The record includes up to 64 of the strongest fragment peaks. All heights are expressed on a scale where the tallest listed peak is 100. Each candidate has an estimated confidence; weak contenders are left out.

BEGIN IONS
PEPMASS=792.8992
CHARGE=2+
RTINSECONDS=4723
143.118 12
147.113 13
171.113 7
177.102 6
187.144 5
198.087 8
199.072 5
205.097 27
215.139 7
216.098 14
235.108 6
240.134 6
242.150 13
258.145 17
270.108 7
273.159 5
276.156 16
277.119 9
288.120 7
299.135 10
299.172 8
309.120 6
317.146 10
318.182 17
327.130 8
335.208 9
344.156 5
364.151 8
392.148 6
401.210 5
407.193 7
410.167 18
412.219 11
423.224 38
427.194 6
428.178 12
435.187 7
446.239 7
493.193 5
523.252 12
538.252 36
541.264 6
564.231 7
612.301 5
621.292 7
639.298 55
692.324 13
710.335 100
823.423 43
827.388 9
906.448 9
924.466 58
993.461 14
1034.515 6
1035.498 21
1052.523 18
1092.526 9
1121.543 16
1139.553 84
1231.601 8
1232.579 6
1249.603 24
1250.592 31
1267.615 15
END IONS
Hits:
* FGIQSQTIATDFEK [high, 99%]
Modified residues: none
Error: +0.4 ppm
Bonds covered: 12 of 13
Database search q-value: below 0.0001
Protein: Proteasome subunit beta (g.23725, A0A1B6GER5)
Observed mass: 1583.784 Da
Peak labels:
* 147.113 = y1
* 276.156 = y2
* 423.224 = y3
* 538.252 = y4
* 639.298 = y5
* 710.335 = y6
* 823.423 = y7
* 924.466 = y8
* 1052.523 = y9
* 1139.553 = y10
* 1267.615 = y11
* 205.097 = b2
* 318.182 = b3
* 446.239 = b4
* 258.145 = y2-H2O
* 621.292 = y5-H2O
* 692.324 = y6-H2O
* 1034.515 = y9-H2O
* 1035.498 = y9-NH3
* 1121.543 = y10-H2O
* 1249.603 = y11-H2O
* 1250.592 = y11-NH3
* 177.102 = a2
* 143.118 = int. GI-CO
* 171.113 = int. GI
* 187.144 = int. TI-CO
* 198.087 = int. QS-H2O
* 215.139 = int. TI
* 216.098 = int. QS
* 242.150 = int. IQ
* 270.108 = int. ATD-H2O
* 277.119 = int. FE
* 288.120 = int. ATD
* 299.135 = int. SQT-H2O
* 299.172 = int. GIQ
* 317.146 = int. SQT
* 344.156 = int. QSQ
* 364.151 = int. TDF
* 392.148 = int. DFE
* 435.187 = int. ATDF
* 493.193 = int. TDFE

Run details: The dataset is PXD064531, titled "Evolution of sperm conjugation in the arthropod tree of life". The sample: organism: Cuerna striata; material: spermatostyles (pooled from several males); extract: SDS-PAGE gel slice, in-gel tryptic digest; fraction: gel slice 4. Proteolytic enzyme: trypsin. Instrument = Orbitrap Fusion Lumos.